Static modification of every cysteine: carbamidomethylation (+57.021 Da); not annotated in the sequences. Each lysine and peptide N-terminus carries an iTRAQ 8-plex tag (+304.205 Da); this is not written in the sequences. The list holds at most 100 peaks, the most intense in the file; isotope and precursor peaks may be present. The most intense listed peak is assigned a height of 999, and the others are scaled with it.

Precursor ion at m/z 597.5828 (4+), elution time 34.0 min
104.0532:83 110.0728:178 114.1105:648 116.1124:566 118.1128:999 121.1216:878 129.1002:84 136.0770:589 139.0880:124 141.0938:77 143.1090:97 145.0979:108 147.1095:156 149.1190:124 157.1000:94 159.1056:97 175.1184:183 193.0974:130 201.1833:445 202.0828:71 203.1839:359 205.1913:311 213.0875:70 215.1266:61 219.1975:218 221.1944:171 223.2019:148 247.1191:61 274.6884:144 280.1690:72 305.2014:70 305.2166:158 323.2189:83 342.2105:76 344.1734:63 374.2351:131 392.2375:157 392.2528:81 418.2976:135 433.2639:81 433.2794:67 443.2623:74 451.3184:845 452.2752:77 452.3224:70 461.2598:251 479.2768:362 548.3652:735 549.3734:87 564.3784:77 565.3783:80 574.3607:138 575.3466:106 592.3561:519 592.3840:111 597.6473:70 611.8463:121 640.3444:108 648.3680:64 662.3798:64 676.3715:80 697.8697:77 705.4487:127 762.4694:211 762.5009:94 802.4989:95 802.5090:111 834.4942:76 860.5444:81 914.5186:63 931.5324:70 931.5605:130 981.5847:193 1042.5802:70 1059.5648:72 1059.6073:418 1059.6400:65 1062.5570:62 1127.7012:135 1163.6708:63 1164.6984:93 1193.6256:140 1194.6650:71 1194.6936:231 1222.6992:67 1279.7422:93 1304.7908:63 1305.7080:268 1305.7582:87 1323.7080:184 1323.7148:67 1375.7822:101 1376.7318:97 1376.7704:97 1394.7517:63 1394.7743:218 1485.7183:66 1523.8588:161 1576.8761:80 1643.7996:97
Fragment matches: 104.0532 = M immonium; 114.1105 = reporter; 116.1124 = reporter; 118.1128 = reporter; 121.1216 = reporter; 136.0770 = Y immonium; 274.6884 = y2 2+; 418.2976 = b1; 451.3184 = y1; 452.3224 = y1 M+1; 548.3652 = y2; 549.3734 = y2 M+1; 611.8463 = b7 2+; 662.3798 = y3-NH3; 697.8697 = b9 2+; 802.5090 = b4; 914.5186 = b5-NH3; 931.5605 = b5; 1042.5802 = b6-NH3; 1059.6073 = b6; 1305.7080 = b8-H2O; 1323.7148 = b8; 1376.7318 = b9-H2O; 1394.7517 = b9; 1576.8761 = b11-H2O
Putative IDs: {"IIRDEQYTALSNMPK": "secure, 99%"}
Molecular formula: C91[13C]14H175N27[15N]2O31S
Error: -5.0 ppm
Backbone bonds with an ion: 9 of 14
Protein's organism: Felis catus
Observed mass: 2386.302 Da

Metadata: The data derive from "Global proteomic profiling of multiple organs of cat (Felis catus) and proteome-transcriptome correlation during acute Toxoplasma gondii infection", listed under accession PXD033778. organism=Felis catus. Experimental condition: time: 7 days post-infection. Proteins were proteolysed with trypsin. Note that the instrument was TripleTOF 5600.